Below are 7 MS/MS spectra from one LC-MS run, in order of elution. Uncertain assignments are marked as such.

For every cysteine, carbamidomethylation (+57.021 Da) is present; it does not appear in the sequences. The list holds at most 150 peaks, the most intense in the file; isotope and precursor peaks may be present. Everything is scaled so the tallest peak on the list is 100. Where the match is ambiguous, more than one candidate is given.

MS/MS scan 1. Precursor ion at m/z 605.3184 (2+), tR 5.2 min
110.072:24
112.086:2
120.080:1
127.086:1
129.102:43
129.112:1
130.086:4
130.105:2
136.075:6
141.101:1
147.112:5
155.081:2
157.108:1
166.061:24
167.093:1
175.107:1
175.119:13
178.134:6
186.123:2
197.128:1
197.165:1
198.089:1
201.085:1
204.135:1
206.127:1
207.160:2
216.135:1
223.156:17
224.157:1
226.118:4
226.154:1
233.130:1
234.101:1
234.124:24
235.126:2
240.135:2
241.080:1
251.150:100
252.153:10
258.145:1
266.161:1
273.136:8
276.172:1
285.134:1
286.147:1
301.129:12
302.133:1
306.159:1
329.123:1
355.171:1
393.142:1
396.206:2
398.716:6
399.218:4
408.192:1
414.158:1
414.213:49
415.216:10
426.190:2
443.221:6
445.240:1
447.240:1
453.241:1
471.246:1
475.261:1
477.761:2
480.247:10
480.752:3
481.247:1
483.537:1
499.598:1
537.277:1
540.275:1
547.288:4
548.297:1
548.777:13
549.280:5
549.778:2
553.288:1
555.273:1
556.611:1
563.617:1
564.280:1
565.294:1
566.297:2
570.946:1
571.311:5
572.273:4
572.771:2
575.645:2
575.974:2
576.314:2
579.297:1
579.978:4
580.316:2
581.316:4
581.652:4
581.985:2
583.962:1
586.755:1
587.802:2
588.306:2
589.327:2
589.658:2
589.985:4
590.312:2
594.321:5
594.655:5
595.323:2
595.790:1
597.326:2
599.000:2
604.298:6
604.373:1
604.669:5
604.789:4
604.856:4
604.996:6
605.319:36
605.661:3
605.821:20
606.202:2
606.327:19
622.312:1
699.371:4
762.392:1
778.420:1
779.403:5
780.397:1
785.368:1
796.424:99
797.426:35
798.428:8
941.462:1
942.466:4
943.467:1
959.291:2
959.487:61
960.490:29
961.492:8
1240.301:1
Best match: LHYPQKHMR
Conf.: very high, 99%
Next best: none
Formula: C54H84N18O12S | Calculated mass: 1208.6237 Da | Intensity explained: 70% | Measured neutral mass: 1208.622 Da
Assigned peaks: 110.072 immonium H, 112.086 immonium R-17, 129.112 immonium R, 136.075 immonium Y, 157.108 y1-18, 175.119 y1, 223.156 a2, 224.157 a2 M+1, 226.118 internal PQ, 251.150 b2, 252.153 b2 M+1, 266.161 internal KH, 273.136 internal HY-28, 301.129 internal HY, 302.133 internal HY M+1, 306.159 y2, 396.206 b3-18, 398.716 y6^2+, 399.218 y6^2+ M+1, 414.213 b3, 415.216 b3 M+1, 426.190 y3-17, 443.221 y3, 480.247 y7^2+, 480.752 y7^2+ M+1, 548.777 y8^2+, 549.280 y8^2+ M+1, 549.778 y8^2+ M+2, 571.311 y4, 605.319 p^2+, 605.821 p^2+ M+1, 606.327 p^2+ M+2, 622.312 internal PQKHM, 699.371 y5, 779.403 y6-17, 796.424 y6, 797.426 y6 M+1, 798.428 y6 M+2, 942.466 y7-17, 943.467 y7-17 M+1, 959.487 y7, 960.490 y7 M+1, 961.492 y7 M+2

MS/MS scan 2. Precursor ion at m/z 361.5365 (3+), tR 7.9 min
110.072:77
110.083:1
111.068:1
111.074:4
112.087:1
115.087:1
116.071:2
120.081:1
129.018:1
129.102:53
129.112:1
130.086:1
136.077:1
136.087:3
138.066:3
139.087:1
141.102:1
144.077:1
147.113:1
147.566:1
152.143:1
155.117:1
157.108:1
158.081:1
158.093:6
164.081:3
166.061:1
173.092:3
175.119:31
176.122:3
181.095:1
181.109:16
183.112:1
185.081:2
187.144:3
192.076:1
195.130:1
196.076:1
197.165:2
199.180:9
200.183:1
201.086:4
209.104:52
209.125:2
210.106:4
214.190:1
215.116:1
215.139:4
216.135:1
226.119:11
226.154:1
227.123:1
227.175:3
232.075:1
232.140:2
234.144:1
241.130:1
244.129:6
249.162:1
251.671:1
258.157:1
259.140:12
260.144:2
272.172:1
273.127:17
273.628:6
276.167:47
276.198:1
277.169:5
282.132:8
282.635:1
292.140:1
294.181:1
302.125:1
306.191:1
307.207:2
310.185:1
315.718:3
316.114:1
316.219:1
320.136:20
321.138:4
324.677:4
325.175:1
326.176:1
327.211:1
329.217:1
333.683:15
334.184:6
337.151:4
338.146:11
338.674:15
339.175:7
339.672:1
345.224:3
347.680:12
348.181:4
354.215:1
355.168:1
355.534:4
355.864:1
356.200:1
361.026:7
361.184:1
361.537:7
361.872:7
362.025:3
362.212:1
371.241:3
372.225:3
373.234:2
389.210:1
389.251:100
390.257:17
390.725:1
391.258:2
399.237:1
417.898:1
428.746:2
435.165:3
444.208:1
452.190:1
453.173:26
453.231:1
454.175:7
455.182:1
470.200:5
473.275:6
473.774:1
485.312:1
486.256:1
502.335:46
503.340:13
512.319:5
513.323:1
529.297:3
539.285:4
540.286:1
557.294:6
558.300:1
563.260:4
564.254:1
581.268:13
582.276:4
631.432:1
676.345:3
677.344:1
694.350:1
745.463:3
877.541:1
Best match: AHEKLDNKK
Conf.: low, 50%
Next best: AHEKDLNKK, very low, 15%
The order of two neighbouring residues is in doubt.
Measured neutral mass: 1081.588 Da
Assigned peaks (top candidate): 110.072 immonium H, 111.074 immonium H M+1, 129.102 y1-18, 130.086 y1-17, 147.113 y1, 181.109 a2, 195.130 y3^2+, 209.104 b2, 210.106 b2 M+1, 244.129 y4-17^2+, 320.136 b3-18, 321.138 b3-18 M+1, 338.146 b3, 338.674 b6-18^2+, 339.175 b6-18^2+ M+1, 347.680 b6^2+, 348.181 b6^2+ M+1, 355.534 p-18^3+, 361.537 p^3+, 361.872 p^3+ M+1, 371.241 y3-18, 372.225 y3-17, 373.234 y6^2+, 389.251 y3, 390.257 y3 M+1, 391.258 y3 M+2, 428.746 y7-18^2+, 486.256 internal EKLD, 676.345 b6-18, 677.344 b6-18 M+1, 694.350 b6, 745.463 y6

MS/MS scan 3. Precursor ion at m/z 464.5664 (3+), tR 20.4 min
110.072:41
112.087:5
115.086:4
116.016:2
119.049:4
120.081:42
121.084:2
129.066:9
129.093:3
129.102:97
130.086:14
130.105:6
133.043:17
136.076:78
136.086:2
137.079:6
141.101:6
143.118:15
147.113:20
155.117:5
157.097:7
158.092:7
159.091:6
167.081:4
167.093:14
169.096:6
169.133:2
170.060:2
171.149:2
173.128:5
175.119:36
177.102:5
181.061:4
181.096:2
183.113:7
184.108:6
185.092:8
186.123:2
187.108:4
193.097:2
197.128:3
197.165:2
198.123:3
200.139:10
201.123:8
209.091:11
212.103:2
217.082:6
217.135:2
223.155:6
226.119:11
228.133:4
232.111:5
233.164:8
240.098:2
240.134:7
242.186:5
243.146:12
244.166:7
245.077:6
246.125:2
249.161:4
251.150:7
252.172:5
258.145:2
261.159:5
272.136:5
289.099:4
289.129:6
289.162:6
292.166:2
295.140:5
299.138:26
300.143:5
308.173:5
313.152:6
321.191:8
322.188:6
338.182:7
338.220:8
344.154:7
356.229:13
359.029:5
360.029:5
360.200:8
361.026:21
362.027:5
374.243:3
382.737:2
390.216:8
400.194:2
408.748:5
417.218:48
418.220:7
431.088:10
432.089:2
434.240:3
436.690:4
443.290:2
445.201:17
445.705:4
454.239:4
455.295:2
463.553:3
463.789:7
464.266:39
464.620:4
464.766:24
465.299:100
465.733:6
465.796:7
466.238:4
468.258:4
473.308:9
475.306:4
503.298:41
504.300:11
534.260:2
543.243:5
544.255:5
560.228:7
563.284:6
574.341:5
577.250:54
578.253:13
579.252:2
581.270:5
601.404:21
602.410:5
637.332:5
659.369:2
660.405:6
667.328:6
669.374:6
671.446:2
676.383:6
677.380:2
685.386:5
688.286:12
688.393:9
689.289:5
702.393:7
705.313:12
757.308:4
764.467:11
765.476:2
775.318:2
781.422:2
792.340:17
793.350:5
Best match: NKLFPSQCGANR
Conf.: very high, 99%
Next best: none
Formula: C58H94N20O18S | Calculated mass: 1390.6776 Da | Intensity explained: 32% | Measured neutral mass: 1390.677 Da
Assigned peaks: 112.087 immonium R-17, 120.081 immonium F, 121.084 immonium F M+1, 133.043 immonium C(cam), 158.092 y1-17, 175.119 y1, 226.119 b2-17, 243.146 b2, 272.136 y2-17, 289.129 y5^2+, 289.162 y2, 292.166 b5-17^2+, 295.140 internal PSQ-18, 313.152 internal PSQ, 338.220 b3-18, 356.229 b3, 360.200 y3, 400.194 y4-17, 417.218 y4, 418.220 y4 M+1, 436.690 y8-17^2+, 445.201 y8^2+, 445.705 y8^2+ M+1, 475.306 a4, 503.298 b4, 504.300 b4 M+1, 560.228 y5-17, 577.250 y5, 578.253 y5 M+1, 579.252 y5 M+2, 669.374 b6-18, 688.286 y6-17, 689.289 y6-17 M+1, 705.313 y6, 775.318 y7-17, 792.340 y7, 793.350 y7 M+1

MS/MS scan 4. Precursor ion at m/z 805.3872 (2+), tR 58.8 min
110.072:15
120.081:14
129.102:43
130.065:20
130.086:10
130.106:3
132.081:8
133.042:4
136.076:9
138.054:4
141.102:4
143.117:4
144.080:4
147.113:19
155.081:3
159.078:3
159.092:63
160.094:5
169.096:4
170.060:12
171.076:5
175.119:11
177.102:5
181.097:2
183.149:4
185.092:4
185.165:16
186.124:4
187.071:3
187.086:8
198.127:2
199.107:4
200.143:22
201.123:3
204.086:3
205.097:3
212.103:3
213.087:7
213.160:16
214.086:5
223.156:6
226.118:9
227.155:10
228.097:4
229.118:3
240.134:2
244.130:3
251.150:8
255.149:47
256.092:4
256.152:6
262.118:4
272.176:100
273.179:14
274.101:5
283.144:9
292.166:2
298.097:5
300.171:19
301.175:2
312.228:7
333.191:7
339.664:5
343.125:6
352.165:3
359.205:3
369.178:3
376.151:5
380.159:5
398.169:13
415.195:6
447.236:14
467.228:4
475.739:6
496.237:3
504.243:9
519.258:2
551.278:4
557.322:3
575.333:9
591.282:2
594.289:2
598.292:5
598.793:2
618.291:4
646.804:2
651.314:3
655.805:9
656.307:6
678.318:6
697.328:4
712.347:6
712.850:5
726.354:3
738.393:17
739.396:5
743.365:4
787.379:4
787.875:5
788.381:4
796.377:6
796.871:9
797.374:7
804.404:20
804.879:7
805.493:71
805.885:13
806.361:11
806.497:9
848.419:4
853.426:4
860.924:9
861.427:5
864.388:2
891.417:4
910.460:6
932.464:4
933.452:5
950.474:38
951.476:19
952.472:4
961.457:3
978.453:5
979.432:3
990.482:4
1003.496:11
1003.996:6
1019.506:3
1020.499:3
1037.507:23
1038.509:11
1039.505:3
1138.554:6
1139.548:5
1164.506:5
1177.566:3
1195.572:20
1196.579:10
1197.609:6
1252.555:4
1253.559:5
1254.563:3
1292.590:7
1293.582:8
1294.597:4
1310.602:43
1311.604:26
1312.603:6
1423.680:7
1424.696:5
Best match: WLDGTSPDYKNWK
Conf.: very high, 99%
Next best: none
Formula: C75H104N18O22 | Calculated mass: 1608.7573 Da | Intensity explained: 53% | Measured neutral mass: 1608.760 Da
Assigned peaks: 129.102 y1-18, 130.086 y1-17, 130.106 y1-18 M+1, 136.076 immonium Y, 147.113 y1, 159.078 internal GT, 159.092 immonium W, 160.094 immonium W M+1, 185.092 internal SP, 201.123 internal LD-28, 213.087 internal PD, 229.118 internal LD, 256.092 internal DGT-18, 272.176 a2, 273.179 a2 M+1, 274.101 internal DGT, 292.166 internal YK, 300.171 b2, 301.175 b2 M+1, 333.191 y2, 376.151 internal PDY, 415.195 b3, 447.236 y3, 467.228 y7-17^2+, 475.739 y7^2+, 504.243 internal PDYK, 519.258 y8^2+, 557.322 y4-18, 575.333 y4, 598.292 y10^2+, 598.793 y10^2+ M+1, 618.291 internal PDYKN, 646.804 y11-18^2+, 655.805 y11^2+, 656.307 y11^2+ M+1, 712.347 y12^2+, 712.850 y12^2+ M+1, 738.393 y5, 739.396 y5 M+1, 796.377 p-18^2+, 796.871 p-17^2+, 797.374 p-17^2+ M+1, 853.426 y6, 932.464 y7-18, 933.452 y7-17, 950.474 y7, 951.476 y7 M+1, 952.472 y7 M+2, 1037.507 y8, 1038.509 y8 M+1, 1039.505 y8 M+2, 1138.554 y9, 1139.548 y9 M+1, 1177.566 y10-18, 1195.572 y10, 1196.579 y10 M+1, 1292.590 y11-18, 1293.582 y11-17, 1310.602 y11, 1311.604 y11 M+1, 1312.603 y11 M+2, 1423.680 y12

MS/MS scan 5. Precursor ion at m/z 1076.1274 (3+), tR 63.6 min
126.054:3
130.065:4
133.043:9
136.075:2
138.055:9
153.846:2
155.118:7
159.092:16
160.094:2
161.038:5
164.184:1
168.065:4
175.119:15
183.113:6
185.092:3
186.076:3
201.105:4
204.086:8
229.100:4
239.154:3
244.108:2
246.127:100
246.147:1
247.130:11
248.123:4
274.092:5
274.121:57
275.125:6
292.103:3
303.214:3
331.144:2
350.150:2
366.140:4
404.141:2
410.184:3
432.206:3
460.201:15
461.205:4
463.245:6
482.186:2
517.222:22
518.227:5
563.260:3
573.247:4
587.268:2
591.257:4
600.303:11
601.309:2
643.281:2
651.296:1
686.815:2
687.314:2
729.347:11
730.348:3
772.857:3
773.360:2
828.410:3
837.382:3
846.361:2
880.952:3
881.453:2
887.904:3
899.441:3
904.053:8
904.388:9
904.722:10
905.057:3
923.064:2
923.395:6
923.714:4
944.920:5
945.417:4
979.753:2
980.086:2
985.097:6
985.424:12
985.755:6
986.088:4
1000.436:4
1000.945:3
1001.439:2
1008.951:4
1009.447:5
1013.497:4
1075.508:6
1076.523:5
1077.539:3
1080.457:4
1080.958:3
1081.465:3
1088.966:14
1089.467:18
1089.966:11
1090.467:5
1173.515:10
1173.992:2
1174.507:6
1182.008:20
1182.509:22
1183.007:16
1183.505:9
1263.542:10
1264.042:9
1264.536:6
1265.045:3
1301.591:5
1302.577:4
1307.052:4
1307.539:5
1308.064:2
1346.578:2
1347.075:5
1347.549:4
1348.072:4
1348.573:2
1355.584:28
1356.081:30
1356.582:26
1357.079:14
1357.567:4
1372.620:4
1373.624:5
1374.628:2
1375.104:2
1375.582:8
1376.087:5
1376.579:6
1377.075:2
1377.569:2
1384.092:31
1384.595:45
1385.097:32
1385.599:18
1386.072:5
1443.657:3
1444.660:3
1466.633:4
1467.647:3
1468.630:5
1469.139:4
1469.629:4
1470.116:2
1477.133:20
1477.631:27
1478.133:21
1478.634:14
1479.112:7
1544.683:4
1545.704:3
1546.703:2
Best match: CIWGPSYWCQNTETAAQCNAVEHCKR
Conf.: very high, 99%
Next best: none
Formula: C135H200N42O43S4 | Calculated mass: 3225.3637 Da | Intensity explained: 78% | Measured neutral mass: 3225.360 Da
Assigned peaks: 133.043 a1, 136.075 immonium Y, 159.092 immonium W, 160.094 immonium W M+1, 175.119 y1, 185.092 internal PS, 244.108 internal WG, 246.127 a2, 247.130 a2 M+1, 274.121 b2, 275.125 b2 M+1, 303.214 y2, 350.150 internal YW, 432.206 a3, 460.201 b3, 461.205 b3 M+1, 463.245 y3, 517.222 b4, 518.227 b4 M+1, 587.268 y9^2+, 600.303 y4, 601.309 y4 M+1, 651.296 y10^2+, 686.815 y11^2+, 687.314 y11^2+ M+1, 729.347 y5, 730.348 y5 M+1, 772.857 y13^2+, 773.360 y13^2+ M+1, 828.410 y6, 837.382 y14^2+, 846.361 b7-18, 887.904 y15^2+, 899.441 y7, 923.064 y23^3+, 923.395 y23^3+ M+1, 944.920 y16^2+, 945.417 y16^2+ M+1, 1000.436 y17-17^2+, 1000.945 y17-17^2+ M+1, 1001.439 y17-17^2+ M+2, 1008.951 y17^2+, 1009.447 y17^2+ M+1, 1013.497 y8, 1080.457 y18-17^2+, 1080.958 y18-17^2+ M+1, 1081.465 y18-17^2+ M+2, 1088.966 y18^2+, 1089.467 y18^2+ M+1, 1089.966 y18^2+ M+2, 1090.467 y18^2+ M+3, 1173.515 y9, 1182.008 y19^2+, 1182.509 y19^2+ M+1, 1183.007 y19^2+ M+2, 1183.505 y19^2+ M+3, 1263.542 y20^2+, 1264.042 y20^2+ M+1, 1264.536 y20^2+ M+2, 1265.045 y20^2+ M+3, 1301.591 y10, 1307.052 y21^2+, 1346.578 y22-18^2+, 1347.075 y22-17^2+, 1355.584 y22^2+, 1356.081 y22^2+ M+1, 1356.582 y22^2+ M+2, 1357.079 y22^2+ M+3, 1372.620 y11, 1373.624 y11 M+1, 1374.628 y11 M+2, 1375.104 y23-18^2+, 1375.582 y23-17^2+, 1376.087 y23-17^2+ M+1, 1376.579 y23-17^2+ M+2, 1377.075 y23-17^2+ M+3, 1384.092 y23^2+, 1384.595 y23^2+ M+1, 1385.097 y23^2+ M+2, 1385.599 y23^2+ M+3, 1443.657 y12, 1444.660 y12 M+1, 1468.630 y24-17^2+, 1469.139 y24-17^2+ M+1, 1469.629 y24-17^2+ M+2, 1477.133 y24^2+, 1477.631 y24^2+ M+1, 1478.133 y24^2+ M+2, 1478.634 y24^2+ M+3

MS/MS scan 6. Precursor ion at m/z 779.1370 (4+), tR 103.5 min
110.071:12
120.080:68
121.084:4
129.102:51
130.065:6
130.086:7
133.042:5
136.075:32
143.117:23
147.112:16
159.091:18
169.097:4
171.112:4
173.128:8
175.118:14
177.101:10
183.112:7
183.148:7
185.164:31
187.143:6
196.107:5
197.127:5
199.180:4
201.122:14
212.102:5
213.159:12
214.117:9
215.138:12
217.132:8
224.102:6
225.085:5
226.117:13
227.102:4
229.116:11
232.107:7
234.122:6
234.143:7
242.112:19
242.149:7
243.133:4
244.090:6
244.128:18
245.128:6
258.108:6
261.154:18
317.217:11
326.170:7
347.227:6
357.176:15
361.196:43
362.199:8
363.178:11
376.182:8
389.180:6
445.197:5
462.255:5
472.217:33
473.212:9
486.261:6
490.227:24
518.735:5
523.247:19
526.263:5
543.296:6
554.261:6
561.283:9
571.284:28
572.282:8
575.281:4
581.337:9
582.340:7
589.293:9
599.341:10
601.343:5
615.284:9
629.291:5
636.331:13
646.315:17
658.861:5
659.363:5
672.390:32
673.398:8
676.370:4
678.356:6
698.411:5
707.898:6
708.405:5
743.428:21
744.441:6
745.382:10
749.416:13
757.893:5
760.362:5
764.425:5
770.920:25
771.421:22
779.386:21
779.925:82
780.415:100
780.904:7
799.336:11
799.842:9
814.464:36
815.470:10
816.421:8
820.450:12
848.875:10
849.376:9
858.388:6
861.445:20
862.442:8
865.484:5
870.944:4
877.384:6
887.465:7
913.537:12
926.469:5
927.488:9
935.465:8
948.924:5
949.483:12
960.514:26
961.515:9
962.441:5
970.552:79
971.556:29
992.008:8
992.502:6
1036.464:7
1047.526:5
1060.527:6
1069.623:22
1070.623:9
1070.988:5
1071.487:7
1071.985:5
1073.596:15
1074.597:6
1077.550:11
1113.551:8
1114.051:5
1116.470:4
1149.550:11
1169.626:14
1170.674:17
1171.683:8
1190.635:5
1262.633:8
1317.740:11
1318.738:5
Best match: VIQNNLKYPFSIVSYADHFYHTDWR
Conf.: high, 90%
Next best: none
Formula: C147H205N37O39 | Calculated mass: 3112.5195 Da | Intensity explained: 16% | Measured neutral mass: 3112.519 Da
Assigned peaks: 110.071 immonium H, 120.080 immonium F, 121.084 immonium F M+1, 136.075 immonium Y, 159.091 immonium W, 175.118 y1, 185.164 a2, 213.159 b2, 361.196 y2, 362.199 y2 M+1, 799.336 y12^2+, 799.842 y12^2+ M+1, 848.875 y13^2+, 849.376 y13^2+ M+1, 877.384 y6, 948.924 y15^2+, 1070.988 y17^2+, 1071.487 y17^2+ M+1, 1071.985 y17^2+ M+2

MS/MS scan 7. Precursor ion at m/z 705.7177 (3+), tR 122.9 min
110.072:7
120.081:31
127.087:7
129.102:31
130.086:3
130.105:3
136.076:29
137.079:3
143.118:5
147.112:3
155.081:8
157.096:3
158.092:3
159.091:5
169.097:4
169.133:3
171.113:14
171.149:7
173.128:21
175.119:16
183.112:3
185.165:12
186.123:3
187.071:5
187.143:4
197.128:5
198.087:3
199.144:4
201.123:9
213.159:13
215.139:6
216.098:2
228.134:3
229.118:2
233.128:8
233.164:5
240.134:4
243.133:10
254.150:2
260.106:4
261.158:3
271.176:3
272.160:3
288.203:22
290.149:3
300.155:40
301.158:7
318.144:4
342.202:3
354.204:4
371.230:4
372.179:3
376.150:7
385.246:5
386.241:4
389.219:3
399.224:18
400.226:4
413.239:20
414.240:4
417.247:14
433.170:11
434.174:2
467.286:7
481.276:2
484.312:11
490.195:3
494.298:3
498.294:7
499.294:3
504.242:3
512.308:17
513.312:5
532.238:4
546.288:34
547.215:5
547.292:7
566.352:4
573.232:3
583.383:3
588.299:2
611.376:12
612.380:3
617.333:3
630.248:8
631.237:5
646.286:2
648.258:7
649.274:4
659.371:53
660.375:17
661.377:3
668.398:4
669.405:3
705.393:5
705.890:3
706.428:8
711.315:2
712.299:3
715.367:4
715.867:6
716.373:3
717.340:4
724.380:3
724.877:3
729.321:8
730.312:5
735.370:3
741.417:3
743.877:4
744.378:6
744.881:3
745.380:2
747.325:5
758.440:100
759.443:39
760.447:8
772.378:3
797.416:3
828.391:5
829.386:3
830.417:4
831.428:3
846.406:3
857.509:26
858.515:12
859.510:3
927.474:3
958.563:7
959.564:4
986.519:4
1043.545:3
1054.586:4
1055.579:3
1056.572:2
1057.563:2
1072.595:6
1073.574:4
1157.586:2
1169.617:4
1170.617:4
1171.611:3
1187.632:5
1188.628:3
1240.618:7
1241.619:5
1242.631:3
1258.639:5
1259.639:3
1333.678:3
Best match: LGELVVGPYDNTVVLEELR
Conf.: very high, 99%
Next best: none
Formula: C95H155N23O31 | Calculated mass: 2114.1259 Da | Intensity explained: 76% | Measured neutral mass: 2114.131 Da
Assigned peaks: 127.087 internal GP-28, 129.102 internal VG-28, 130.105 internal VG-28 M+1, 136.076 immonium Y, 137.079 immonium Y M+1, 143.118 a2, 155.081 internal GP, 157.096 internal VG, 158.092 y1-17, 171.113 b2, 171.149 internal VV-28, 173.128 internal TV-28, 175.119 y1, 183.112 internal TV-18, 185.165 internal LV-28, 187.071 internal GE, 198.087 internal NT-18, 199.144 internal VV, 201.123 internal TV, 213.159 internal LV, 215.139 internal EL-28, 216.098 internal NT, 243.133 internal EL, 254.150 internal VGP, 271.176 y2-17, 272.160 a3, 288.203 y2, 300.155 b3, 301.158 b3 M+1, 318.144 internal GPY, 342.202 internal ELV, 372.179 internal LEE, 376.150 internal PYD, 385.246 a4, 399.224 internal GELV, 400.226 internal GELV M+1, 413.239 b4, 414.240 b4 M+1, 417.247 y3, 433.170 internal GPYD, 434.174 internal GPYD M+1, 484.312 a5, 490.195 internal PYDN, 494.298 b5-18, 512.308 b5, 513.312 b5 M+1, 546.288 y4, 547.292 y4 M+1, 583.383 a6, 611.376 b6, 612.380 b6 M+1, 659.371 y5, 660.375 y5 M+1, 661.377 y5 M+2, 668.398 b7, 669.405 b7 M+1, 715.367 y12-18^2+, 715.867 y12-17^2+, 716.373 y12-17^2+ M+1, 724.380 y12^2+, 724.877 y12^2+ M+1, 741.417 y6-17, 743.877 y13-18^2+, 744.378 y13-17^2+, 744.881 y13-17^2+ M+1, 745.380 y13-17^2+ M+2, 758.440 y6, 759.443 y6 M+1, 760.447 y6 M+2, 857.509 y7, 858.515 y7 M+1, 958.563 y8, 959.564 y8 M+1, 1043.545 b10, 1054.586 y9-18, 1072.595 y9, 1157.586 b11, 1169.617 y10-18, 1170.617 y10-18 M+1, 1171.611 y10-18 M+2, 1187.632 y10, 1188.628 y10 M+1, 1240.618 b12-18, 1241.619 b12-18 M+1, 1242.631 b12-18 M+2, 1258.639 b12, 1259.639 b12 M+1

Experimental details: In terms of species, the sample is from Homo sapiens. Sample conditions: strain: LN308 glioblastoma cell line; material: conditioned medium (secretome); medium: serum-free DMEM; extract: ethanol-precipitated proteins, tryptic digest. enzyme=trypsin. Which instrument and fragmentation? Q Exactive and HCD.